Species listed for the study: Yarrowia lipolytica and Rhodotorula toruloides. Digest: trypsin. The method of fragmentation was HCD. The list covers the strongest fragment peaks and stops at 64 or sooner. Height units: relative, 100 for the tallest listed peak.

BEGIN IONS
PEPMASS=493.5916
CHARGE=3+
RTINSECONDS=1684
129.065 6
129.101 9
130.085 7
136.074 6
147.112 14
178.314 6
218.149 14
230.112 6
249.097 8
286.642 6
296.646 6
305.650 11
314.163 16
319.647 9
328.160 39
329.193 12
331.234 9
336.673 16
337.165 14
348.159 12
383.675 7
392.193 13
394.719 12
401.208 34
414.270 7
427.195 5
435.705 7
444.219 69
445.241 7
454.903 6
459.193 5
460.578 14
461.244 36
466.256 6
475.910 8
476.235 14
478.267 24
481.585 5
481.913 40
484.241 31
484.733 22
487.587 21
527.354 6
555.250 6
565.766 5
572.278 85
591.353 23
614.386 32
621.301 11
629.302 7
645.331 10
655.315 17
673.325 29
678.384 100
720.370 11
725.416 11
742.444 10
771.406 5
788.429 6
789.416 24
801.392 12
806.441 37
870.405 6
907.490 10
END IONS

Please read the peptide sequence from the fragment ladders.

For the precursor at m/z 493.5916 in charge state 3+, the neutral mass is 1477.753 Da.

Starting from water plus a proton (19.018), the y series reads from the C-terminus:
y1 147.112: +128.094 = K
y2 218.149: +71.037 = A
y3 331.234: +113.085 = L/I
y4 478.267: +147.033 = M(+15.99)
y5 591.353: +113.086 = L/I
y6 678.384: +87.031 = S
y7 806.441: +128.057 = Q
y8 907.490: +101.049 = T
Remaining mass between the last y ion and MH+: 571.27 = a gap (residues unknown)

We read the b series from the N-terminus, starting from a proton (1.007):
b? 329.193: +328.186 = a gap (residues unknown)
b? 444.219: +115.026 = D
b? 572.278: +128.059 = Q
b? 673.325: +101.047 = T

These steps get as far as {328.186}DQTQSLM[Oxidation]LAK, leaving the gaps open. L stands for leucine or isoleucine, which have the same mass.

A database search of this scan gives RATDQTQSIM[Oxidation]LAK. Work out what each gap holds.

RAT accounts for the 328.186 gap (calc. 328.186).
The peptide's calculated mass is 1477.756 Da.

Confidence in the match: high
Annotated peaks: 129.101 y1-H2O | 130.085 y1-NH3 | 147.112 y1 | 218.149 y2 | 230.112 internal-QT | 286.642 b5²⁺ | 328.160 b6-H2O²⁺ | 329.193 b3 | 331.234 y3 | 337.165 b6²⁺ | 348.159 internal-SIM[Oxidation] | 392.193 b7-H2O²⁺ | 394.719 y7-H2O²⁺ | 414.270 y4-CH4SO | 427.195 b4-NH3 | 435.705 b8-H2O²⁺ | 444.219 b4 | 445.241 y8-H2O²⁺ | 461.244 y4-NH3 | 478.267 y4 | 487.587 parent-H2O³⁺ | 527.354 y5-CH4SO | 555.250 b5-NH3 | 565.766 b10-H2O²⁺ | 572.278 b5 | 591.353 y5 | 614.386 y6-CH4SO | 645.331 a6 | 655.315 b6-H2O | 673.325 b6 | 678.384 y6 | 742.444 y7-CH4SO | 788.429 y7-H2O | 789.416 y7-NH3 | 806.441 y7 | 870.405 b8-H2O | 907.490 y8